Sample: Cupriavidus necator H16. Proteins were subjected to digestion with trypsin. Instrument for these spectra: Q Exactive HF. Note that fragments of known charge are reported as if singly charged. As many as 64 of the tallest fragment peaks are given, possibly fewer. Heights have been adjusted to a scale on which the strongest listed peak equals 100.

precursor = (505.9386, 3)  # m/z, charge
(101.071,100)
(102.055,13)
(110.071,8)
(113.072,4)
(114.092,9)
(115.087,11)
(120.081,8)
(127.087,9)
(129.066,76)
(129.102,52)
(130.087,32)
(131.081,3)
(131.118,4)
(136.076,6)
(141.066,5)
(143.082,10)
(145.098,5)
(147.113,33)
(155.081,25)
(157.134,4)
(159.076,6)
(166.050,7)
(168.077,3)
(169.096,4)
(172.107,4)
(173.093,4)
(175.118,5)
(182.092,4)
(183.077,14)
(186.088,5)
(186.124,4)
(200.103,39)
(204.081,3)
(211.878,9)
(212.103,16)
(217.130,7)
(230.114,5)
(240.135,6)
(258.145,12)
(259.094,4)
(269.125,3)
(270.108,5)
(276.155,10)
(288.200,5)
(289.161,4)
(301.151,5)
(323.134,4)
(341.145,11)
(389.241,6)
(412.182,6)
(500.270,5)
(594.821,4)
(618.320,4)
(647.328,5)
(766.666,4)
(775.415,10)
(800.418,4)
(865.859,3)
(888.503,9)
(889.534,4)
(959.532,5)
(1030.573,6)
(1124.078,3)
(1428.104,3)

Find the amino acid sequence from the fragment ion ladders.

Precursor neutral mass is 1514.794 Da (m/z 505.9386, charge state 3+).

Beginning at water plus a proton (19.018), read the y ions from the C-terminus:
y1 147.113: +128.095 = K
y2 276.155: +129.042 = E
y3 389.241: +113.086 = L/I
y5 647.328: +258.087 = a mass that would fit E + E
y6 775.415: +128.087 = K
y7 888.503: +113.088 = L/I
y8 959.532: +71.029 = A
y9 1030.573: +71.041 = A
Subtract the last y ion from the whole peptide (MH+): 485.23 = unidentified residues

b series | from N-terminus | start H+ (1.007):
b? 129.066: +128.059 = a gap, perhaps Q, or A + G
b? 200.103: +71.037 = A

Across the two ladders, b 200.103 to the complement of y 1030.573: 286.13 = unidentified residues

That gives [128.059 Da]A[286.13 Da]AALK[258.087 Da]LEK; these steps do not settle the rest. L stands for leucine or isoleucine, which have the same mass.

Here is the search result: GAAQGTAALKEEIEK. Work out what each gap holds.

Gap 128.059 -> GA (128.059)
Gap 286.13 -> QGT (286.128)
Gap 258.087 -> EE (258.085)
Peptide mass: 1514.794 Da (calculated).

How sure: confident
Interpreted peaks: 101.071 a2; 102.055 E immonium; 115.087 internal-AA-CO; 129.066 b2; 129.102 y1-H2O; 130.087 y1-NH3; 131.081 internal-GT-CO; 141.066 internal-GT-H2O; 143.082 internal-AA; 145.098 internal-TA-CO; 147.113 y1; 155.081 internal-TA-H2O; 159.076 internal-GT; 172.107 a3; 173.093 internal-TA; 182.092 b3-H2O; 186.088 internal-QG; 200.103 b3; 212.103 internal-GTA-H2O; 230.114 internal-GTA; 258.145 y2-H2O; 259.094 internal-EE; 276.155 y2; 301.151 internal-GTAA; 389.241 y3; 500.270 prec-NH3+++; 594.821 y11++; 647.328 y5; 775.415 y6; 888.503 y7; 959.532 y8; 1030.573 y9